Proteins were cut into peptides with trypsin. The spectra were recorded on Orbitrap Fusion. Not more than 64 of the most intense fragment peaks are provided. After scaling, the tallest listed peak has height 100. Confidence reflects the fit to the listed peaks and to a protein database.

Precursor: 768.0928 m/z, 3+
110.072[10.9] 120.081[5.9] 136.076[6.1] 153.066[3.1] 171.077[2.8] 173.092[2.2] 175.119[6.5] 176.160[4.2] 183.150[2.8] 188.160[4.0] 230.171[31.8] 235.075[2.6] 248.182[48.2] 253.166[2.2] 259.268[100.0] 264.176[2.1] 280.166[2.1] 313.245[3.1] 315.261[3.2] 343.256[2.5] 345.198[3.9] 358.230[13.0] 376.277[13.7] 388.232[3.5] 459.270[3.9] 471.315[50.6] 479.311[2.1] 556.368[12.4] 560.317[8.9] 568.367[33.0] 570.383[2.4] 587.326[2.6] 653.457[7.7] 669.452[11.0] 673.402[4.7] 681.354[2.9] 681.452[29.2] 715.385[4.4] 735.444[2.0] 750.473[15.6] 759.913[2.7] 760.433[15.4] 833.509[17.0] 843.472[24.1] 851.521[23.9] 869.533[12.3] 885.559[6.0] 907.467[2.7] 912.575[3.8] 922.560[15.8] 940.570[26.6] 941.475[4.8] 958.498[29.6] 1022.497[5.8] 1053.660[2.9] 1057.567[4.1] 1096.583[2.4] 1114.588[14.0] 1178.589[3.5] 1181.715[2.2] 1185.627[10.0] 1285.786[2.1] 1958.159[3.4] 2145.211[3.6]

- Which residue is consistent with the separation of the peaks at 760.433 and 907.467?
  Subtraction gives 147.034, which matches the residue mass of methionine (M) with oxidation (147.035).

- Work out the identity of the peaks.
  y_1 +R 175.119 | y_4 +GGV 388.232 | y_5 +A 459.270 | y_6 +T 560.317 | y_7 +L 673.402 | y_8 +S 760.433 | y_9 +M[+15.9949] 907.467 | y_10 +N[+0.9840] 1022.497 | y_12 +GV 1178.589 | b_1 +[+229.1629]-Q 358.230 | b_2 +L 471.315 | b_3 +P 568.367 | b_4 +I 681.452 | b_6 +ST 869.533 | b_7 +A 940.570 | b_8 +I 1053.660 | b_10 +AG 1181.715 | y_9-64 843.472 | y_10-64 958.498 | y_11-64 1057.567 | y_12-64 1114.588 | y_13-64 1185.627 | b_5-18 750.473 | b_6-18 851.521 | b_7-18 922.560 | a_4 653.457 | a_7 912.575 | tag ion 230.171

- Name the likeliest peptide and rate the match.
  {"[+229.1629]-QLPISTAIAGVN[+0.9840]M[+15.9949]SLTAGGVR": 0.99}